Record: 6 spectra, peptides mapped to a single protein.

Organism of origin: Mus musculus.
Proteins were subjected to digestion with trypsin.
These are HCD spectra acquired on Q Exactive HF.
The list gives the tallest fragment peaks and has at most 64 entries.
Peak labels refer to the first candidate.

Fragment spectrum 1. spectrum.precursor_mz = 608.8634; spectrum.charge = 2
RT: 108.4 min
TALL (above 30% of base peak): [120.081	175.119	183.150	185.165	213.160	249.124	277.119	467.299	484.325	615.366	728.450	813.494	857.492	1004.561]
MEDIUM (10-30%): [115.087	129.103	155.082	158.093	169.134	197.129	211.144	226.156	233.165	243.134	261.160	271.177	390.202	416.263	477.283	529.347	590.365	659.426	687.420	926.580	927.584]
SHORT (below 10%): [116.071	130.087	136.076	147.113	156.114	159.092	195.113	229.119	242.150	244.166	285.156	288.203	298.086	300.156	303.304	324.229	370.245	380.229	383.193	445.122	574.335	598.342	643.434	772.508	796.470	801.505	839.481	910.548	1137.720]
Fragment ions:
175.12 → y1 +R
288.20 → y2 +I
484.33 → y4 +PV
615.37 → y5 +M
728.45 → y6 +L
857.49 → y7 +E
1004.56 → y8 +F
213.16 → b2 +VL
158.09 → y1-17
271.18 → y2-17
370.25 → y3-17
467.30 → y4-17
598.34 → y5-17
839.48 → y7-18
185.17 → a2
169.13 → PV-28 internal
197.13 → PV internal
233.17 → LF-28 internal
243.13 → EL internal
249.12 → FE-28 internal
261.16 → LF internal
277.12 → FE internal
390.20 → LFE internal
120.08 → imm. F
Likeliest peptide: VLFELMPVIR 0.99

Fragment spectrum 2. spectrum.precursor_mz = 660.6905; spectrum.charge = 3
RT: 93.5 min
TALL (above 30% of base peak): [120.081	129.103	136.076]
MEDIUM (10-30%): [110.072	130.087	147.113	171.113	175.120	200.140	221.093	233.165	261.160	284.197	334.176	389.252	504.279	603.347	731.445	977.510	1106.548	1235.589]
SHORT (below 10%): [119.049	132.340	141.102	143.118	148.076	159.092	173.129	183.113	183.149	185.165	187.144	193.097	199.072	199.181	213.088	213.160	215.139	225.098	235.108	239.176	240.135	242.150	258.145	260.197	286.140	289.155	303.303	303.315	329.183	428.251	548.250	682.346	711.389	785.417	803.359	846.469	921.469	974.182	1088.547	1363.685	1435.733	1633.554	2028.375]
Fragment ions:
175.12 → y1 +R
389.25 → y3 +TL
504.28 → y4 +D
603.35 → y5 +V
731.45 → y6 +K
846.47 → y7 +D
977.51 → y8 +M
1106.55 → y9 +E
1235.59 → y10 +E
1363.69 → y11 +K
682.35 → y11^2+
221.09 → b2 +YG
334.18 → b3 +L
1088.55 → y9-18
193.10 → a2
284.20 → GLL internal
329.18 → AKE internal
428.25 → VAKE internal
136.08 → imm. Y
Likeliest peptide: YGLLVAKEEMDKVDTLR 0.99

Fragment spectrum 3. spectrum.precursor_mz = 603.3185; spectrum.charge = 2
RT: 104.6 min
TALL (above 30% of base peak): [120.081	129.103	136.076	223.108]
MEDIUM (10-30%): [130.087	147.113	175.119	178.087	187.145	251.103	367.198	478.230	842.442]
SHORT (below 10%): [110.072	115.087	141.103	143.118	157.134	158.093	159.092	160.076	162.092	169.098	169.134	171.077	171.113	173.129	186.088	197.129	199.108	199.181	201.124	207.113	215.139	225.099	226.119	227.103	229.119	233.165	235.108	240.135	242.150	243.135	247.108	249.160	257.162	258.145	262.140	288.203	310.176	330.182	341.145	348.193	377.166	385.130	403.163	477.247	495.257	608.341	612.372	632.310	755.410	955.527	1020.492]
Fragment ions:
147.11 → y1 +K
310.18 → y2 +Y
367.20 → y3 +G
495.26 → y4 +Q
608.34 → y5 +I
755.41 → y6 +F
842.44 → y7 +S
955.53 → y8 +L
251.10 → b2 +SY
129.10 → y1-18
130.09 → y1-17
477.25 → y4-18
478.23 → y4-17
223.11 → a2
158.09 → QG-28 internal
173.13 → LS-28 internal
186.09 → QG internal
201.12 → LS internal
207.11 → SF-28 internal
235.11 → SF internal
242.15 → IQ internal
330.18 → LSF-18 internal
348.19 → LSF internal
120.08 → imm. F
136.08 → imm. Y
Likeliest peptide: SYLSFIQGYK 0.99

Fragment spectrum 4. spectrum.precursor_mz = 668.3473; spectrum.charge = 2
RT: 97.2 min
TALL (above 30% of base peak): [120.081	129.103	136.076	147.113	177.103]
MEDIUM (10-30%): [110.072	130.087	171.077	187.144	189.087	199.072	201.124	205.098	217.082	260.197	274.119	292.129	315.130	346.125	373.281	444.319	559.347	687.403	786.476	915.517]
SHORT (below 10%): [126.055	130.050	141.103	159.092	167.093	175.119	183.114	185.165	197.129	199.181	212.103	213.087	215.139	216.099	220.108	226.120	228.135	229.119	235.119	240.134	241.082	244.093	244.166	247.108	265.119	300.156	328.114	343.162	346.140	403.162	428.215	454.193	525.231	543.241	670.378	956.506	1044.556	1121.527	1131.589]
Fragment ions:
147.11 → y1 +K
260.20 → y2 +I
373.28 → y3 +L
444.32 → y4 +A
559.35 → y5 +D
687.40 → y6 +Q
786.48 → y7 +V
915.52 → y8 +E
1044.56 → y9 +E
1131.59 → y10 +S
205.10 → b2 +GF
292.13 → b3 +S
129.10 → y1-18
130.09 → y1-17
670.38 → y6-17
274.12 → b3-18
403.16 → b4-18
177.10 → a2
189.09 → SE-28 internal
199.07 → SE-18 internal
201.12 → EV-28 internal
216.10 → QD-28 internal
217.08 → SE internal
228.14 → VQ internal
229.12 → EV internal
244.09 → QD internal
300.16 → DAL internal
315.13 → QDA internal
328.11 → SEE-18 internal
343.16 → VQD internal
346.13 → SEE internal
428.22 → QDAL internal
120.08 → imm. F
Likeliest peptide: GFSEEVQDALIK 0.99

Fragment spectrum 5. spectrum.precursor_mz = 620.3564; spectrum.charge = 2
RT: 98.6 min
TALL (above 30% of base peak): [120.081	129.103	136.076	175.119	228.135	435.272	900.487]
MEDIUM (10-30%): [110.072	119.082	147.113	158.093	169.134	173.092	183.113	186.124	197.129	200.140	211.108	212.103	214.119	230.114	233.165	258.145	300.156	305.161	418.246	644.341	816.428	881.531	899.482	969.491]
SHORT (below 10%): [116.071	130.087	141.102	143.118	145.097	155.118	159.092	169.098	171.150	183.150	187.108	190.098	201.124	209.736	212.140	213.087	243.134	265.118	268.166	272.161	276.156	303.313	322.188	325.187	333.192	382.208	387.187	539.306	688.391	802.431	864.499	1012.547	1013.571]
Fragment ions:
147.11 → y1 +K
276.16 → y2 +E
688.39 → y6
802.43 → y7 +N
899.48 → y8 +P
228.14 → b2 +LN
129.10 → y1-18
130.09 → y1-17
258.15 → y2-18
387.19 → y3-18
211.11 → b2-17
200.14 → a2
Likeliest peptide: LNIPNLGIEEK 0.90

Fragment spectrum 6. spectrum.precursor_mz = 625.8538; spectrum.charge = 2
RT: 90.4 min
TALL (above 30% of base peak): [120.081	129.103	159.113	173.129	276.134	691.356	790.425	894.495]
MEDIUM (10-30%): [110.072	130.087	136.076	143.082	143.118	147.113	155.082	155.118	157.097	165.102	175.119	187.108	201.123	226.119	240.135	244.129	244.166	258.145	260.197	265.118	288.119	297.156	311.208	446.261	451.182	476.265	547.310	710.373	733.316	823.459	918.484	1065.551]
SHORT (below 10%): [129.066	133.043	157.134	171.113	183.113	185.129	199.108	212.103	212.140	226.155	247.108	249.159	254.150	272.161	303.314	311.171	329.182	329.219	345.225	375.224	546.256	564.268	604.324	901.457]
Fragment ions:
147.11 → y1 +K
260.20 → y2 +L
375.22 → y3 +D
446.26 → y4 +A
547.31 → y5 +T
710.37 → y6 +Y
823.46 → y7 +L
894.50 → y8 +A
157.10 → b2 +VG
244.13 → b3 +S
130.09 → y1-17
226.12 → b3-18
129.10 → a2
240.14 → GSI-18 internal
254.15 → SIA-18 internal
258.15 → GSI internal
272.16 → SIA internal
288.12 → TAD internal
329.18 → GSIA internal
451.18 → YTAD internal
136.08 → imm. Y
Likeliest peptide: VGSIALYTADLK 0.99
Likely also present: SVFQVSQMVAR, 2+, precursor 626.33. Ions: y1 175.12, b2 187.11, y3 345.23, y4 476.27, y5 604.32, y6 691.36, y7 790.43, y8 918.48, y9 1065.55

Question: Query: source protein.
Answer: Dynein axonemal heavy chain 5 (Dnah5, Q8VHE6).